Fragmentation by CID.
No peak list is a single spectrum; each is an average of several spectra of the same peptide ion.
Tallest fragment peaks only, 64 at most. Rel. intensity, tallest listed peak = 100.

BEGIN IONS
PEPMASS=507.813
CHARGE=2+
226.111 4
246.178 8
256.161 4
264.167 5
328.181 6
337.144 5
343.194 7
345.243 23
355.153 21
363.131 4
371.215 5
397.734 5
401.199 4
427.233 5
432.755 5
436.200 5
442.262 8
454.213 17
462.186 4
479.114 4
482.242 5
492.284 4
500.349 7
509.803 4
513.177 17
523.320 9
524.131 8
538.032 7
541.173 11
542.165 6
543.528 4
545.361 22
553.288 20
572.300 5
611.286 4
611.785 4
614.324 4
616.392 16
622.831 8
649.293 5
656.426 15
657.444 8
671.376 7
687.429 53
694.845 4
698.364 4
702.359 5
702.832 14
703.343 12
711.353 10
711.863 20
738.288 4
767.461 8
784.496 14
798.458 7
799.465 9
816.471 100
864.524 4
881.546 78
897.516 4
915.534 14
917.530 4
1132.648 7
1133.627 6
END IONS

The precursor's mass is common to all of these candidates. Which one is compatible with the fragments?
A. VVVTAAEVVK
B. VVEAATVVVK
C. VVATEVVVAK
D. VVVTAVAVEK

B, i.e. VVEAATVVVK.

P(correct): 0.99
Identified fragments:
246.18,y2
328.18,b3
343.19,internal AATV
345.24,y3
545.36,y5
553.29,b6-H2O
616.39,y6
687.43,y7
798.46,y8-H2O
816.47,y8
897.52,y9-H2O
915.53,y9